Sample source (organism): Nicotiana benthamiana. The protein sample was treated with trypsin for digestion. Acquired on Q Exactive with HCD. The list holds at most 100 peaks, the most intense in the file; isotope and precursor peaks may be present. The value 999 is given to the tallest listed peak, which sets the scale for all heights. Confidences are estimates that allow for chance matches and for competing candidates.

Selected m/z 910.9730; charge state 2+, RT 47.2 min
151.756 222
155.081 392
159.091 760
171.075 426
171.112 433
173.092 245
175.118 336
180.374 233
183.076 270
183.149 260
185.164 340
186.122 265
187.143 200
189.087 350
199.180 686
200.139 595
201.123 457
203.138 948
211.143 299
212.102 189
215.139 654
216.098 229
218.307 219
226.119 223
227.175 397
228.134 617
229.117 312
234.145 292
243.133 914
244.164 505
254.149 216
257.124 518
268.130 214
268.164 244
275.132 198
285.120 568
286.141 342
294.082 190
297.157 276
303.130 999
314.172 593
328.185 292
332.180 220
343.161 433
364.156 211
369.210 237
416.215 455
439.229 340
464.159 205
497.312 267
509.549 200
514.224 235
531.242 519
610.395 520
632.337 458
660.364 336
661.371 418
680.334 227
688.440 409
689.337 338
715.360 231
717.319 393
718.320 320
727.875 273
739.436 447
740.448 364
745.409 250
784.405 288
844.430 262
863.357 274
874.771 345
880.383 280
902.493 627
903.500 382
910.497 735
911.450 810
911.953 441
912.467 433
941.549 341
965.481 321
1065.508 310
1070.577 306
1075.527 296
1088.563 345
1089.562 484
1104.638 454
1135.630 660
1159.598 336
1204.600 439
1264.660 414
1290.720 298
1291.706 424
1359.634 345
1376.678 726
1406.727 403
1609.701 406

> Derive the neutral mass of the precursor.
1819.931 Da, obtained as 2 × (m/z − 1.00728).

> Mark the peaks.
y2 (203.138), y3 (332.180), y9 (941.549), y10 (1104.638), y11 (1290.720), b2 (189.087), b3 (303.130), b4 (416.215), b5 (531.242), b6 (717.319), b7 (880.383), b9 (1065.508), b12 (1376.678), y3-18 (314.172), b2-18 (171.075), b3-18 (285.120), b5-17 (514.224), b7-17 (863.357), b12-17 (1359.634), b12-17^2+ (680.334), a3 (275.132), int. NLD (343.161), int. GPTL (369.210), Imm-W (159.091), b6 M+1 (718.320)

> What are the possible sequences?
STNLDWYKGPTLLEAL [secure, 99%]

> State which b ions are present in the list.
b2, b3, b4, b5, b6, b7, b9 and b12.

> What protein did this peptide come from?
Elongation factor 1-alpha (P43643, Nicotiana tabacum), residues 205 to 220; the same sequence is also encoded elsewhere (other genes: 6).

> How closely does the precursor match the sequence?
The error is -2.3 ppm relative to the theoretical m/z of 910.9751.

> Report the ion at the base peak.
m/z 303.130 is b3: the first 3 residues (STN), charge 1+.